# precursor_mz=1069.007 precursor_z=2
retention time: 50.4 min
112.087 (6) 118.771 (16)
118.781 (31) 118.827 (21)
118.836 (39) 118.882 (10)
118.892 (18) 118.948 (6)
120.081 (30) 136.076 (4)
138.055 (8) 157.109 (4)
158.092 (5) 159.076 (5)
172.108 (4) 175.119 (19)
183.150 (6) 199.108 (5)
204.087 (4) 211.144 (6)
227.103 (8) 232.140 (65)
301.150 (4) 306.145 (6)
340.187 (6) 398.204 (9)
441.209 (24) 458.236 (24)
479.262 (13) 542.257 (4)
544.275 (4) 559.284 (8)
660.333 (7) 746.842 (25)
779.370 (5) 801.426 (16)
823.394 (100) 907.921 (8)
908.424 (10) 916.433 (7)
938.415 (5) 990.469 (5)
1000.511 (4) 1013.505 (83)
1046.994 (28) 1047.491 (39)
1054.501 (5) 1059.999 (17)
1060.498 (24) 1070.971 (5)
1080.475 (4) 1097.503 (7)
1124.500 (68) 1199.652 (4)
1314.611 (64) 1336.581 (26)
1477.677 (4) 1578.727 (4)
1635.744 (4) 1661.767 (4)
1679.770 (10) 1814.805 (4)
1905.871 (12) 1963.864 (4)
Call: SAFPLERPDWDYTTPEGR
Probability correct: 99%
Runners-up: none
PTMs: none; Formula: C96H137N25O31; Backbone bonds with an ion: 12 of 17; Peptide ends: one end was not made by the enzyme
Annotation: imm(R-NH3) = 112.087 | imm(F) = 120.081 | imm(Y) = 136.076 | y1-H2O = 157.109 | y1-NH3 = 158.092 | b2 = 159.076 | y1 = 175.119 | internal-PL-CO = 183.150 | internal-TP = 199.108 | internal-PL = 211.144 | internal-PE = 227.103 | y2 = 232.140 | b3 = 306.145 | internal-PLE = 340.187 | y4-NH3 = 441.209 | y4 = 458.236 | y5-NH3 = 542.257 | y5 = 559.284 | y6 = 660.333 | y12++ = 746.842 | b7 = 801.426 | y7 = 823.394 | y15-NH3++ = 907.921 | y15-NH3++ iso1 = 908.424 | y15++ = 916.433 | y8 = 938.415 | b9 = 1013.505 | p-H2O++ = 1059.999 | p-NH3++ = 1060.498 | y9 = 1124.500 | b11 = 1314.611 | y11 = 1336.581 | b12 = 1477.677 | b13 = 1578.727 | b14-H2O = 1661.767 | b14 = 1679.770 | b16 = 1905.871

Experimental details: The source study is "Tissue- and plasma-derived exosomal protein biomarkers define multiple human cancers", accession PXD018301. The study covers Homo sapiens and Mus musculus. Proteins were cut into peptides with trypsin. Tandem mass spectra were obtained by HCD.